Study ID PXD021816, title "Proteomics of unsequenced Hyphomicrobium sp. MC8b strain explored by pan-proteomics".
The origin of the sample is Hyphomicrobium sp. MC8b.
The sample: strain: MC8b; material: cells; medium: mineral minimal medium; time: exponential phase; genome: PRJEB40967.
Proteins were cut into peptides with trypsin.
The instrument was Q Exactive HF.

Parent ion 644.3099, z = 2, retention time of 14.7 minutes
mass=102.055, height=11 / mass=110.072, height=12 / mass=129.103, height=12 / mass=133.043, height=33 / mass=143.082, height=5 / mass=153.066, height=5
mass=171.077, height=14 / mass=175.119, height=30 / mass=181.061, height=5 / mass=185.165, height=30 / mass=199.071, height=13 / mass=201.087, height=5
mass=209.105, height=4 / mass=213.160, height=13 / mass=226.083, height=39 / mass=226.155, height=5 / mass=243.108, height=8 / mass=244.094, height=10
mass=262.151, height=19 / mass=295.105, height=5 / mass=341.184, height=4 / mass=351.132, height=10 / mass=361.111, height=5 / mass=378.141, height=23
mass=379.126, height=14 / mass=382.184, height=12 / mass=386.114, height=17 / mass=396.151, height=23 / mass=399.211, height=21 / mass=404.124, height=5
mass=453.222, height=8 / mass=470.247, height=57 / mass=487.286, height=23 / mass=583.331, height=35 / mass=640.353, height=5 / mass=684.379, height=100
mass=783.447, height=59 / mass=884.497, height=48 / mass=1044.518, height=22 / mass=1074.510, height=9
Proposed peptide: ENC(+57.02)TVTIAHSR 99%
Monoisotopic mass: 1286.6037 Da
Precursor error: +1.2 ppm
Matched intensity: 70%
Bond coverage: 9 of 10
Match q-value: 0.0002
Peak annotations: 102.055 = a1; 110.072 = imm(H); 133.043 = imm(C(cam)); 175.119 = y1; 209.105 = internal-AH; 226.083 = b2-H2O; 244.094 = b2; 262.151 = y2; 382.184 = y3-NH3; 386.114 = b3-H2O; 399.211 = y3; 404.124 = b3; 453.222 = y4-NH3; 470.247 = y4; 583.331 = y5; 684.379 = y6; 783.447 = y7; 884.497 = y8; 1044.518 = y9